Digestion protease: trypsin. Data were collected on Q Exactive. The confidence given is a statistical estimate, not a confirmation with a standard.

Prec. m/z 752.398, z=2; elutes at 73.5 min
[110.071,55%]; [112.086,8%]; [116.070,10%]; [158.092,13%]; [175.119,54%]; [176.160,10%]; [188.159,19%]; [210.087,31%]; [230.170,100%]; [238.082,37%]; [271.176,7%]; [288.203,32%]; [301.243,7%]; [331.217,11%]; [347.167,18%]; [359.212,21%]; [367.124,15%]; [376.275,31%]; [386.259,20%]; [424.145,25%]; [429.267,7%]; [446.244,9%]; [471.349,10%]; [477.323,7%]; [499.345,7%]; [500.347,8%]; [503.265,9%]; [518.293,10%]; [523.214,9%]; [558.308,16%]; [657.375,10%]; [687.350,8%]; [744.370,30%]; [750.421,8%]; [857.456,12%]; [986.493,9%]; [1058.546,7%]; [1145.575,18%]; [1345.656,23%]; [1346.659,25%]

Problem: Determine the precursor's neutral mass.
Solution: Mass (neutral) 1502.781 Da, computed as (m/z − 1.00728) × 2.

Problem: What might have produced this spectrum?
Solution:
1. [TMT6plex]-ESGPSGIETELR (prob. 0.99)

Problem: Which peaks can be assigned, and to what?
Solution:
175.119,y1
288.203,y2
518.293,y4
1058.546,y10
1145.575,y11
359.212,b1
446.244,b2
503.265,b3
687.350,b5
744.370,b6
857.456,b7
986.493,b8
158.092,y1-NH3
271.176,y2-NH3
331.217,a1
112.086,Imm-R-NH3
230.170,intact tag

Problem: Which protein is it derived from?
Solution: WD repeat-containing protein 36 (WDR36, Q8NI36), residues 793 to 804.